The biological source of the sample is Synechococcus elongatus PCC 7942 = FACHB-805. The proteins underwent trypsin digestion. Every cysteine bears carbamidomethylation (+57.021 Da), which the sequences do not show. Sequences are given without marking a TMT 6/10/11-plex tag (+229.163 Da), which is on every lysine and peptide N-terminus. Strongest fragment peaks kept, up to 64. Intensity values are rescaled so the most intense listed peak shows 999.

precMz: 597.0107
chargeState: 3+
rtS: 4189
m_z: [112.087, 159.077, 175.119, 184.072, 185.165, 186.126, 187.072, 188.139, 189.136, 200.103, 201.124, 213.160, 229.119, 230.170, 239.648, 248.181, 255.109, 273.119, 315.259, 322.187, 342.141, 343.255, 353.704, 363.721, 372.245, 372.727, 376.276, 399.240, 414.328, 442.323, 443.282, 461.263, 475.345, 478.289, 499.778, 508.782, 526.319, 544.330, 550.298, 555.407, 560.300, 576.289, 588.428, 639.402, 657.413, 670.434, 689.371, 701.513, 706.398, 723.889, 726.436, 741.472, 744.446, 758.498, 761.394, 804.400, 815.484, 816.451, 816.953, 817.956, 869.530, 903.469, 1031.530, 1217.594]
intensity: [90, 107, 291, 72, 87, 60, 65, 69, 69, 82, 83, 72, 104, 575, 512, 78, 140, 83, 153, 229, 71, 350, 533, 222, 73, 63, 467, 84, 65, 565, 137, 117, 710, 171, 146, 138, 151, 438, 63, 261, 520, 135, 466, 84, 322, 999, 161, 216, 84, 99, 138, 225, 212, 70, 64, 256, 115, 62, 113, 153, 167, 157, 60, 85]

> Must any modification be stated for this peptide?
The answer is no.

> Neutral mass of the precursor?
Applying (m/z − 1.00728) × 3 yields 1788.010 Da.

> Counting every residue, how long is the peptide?
13 residues in total.

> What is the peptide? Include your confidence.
{"LVIDAQVDLDRFR": "99%"}

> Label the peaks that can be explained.
670.434 = b4, 230.170 = whole tag, 442.323 = b2, 353.704 = y5²⁺, 560.300 = y9²⁺, 239.648 = y3²⁺, 343.255 = b1, 175.119 = y1, 555.407 = b3, 804.400 = y6-NH3, 322.187 = y2, 741.472 = b5, 478.289 = y3, 869.530 = b6, 689.371 = y5-NH3, 903.469 = y7-NH3, 315.259 = a1, 576.289 = y4-NH3, 461.263 = y3-NH3, 159.077 = DA-CO internal, 229.119 = ID internal, 723.889 = y12²⁺, 112.087 = Imm-R-NH3, 185.165 = VI-CO internal, 1217.594 = y10-NH3, 706.398 = y5, 201.124 = ID-CO internal, 200.103 = AQ internal, 213.160 = VI internal, 187.072 = DA internal, 414.328 = a2, 1031.530 = y8-NH3
Likely also present: AAATISANSALIVK [z=3] - 372.245 = b2, 376.276 = y1, 443.282 = b3, 475.345 = y2, 544.330 = b4, 588.428 = y3, 657.413 = b5, 701.513 = y4, 744.446 = b6, 815.484 = b7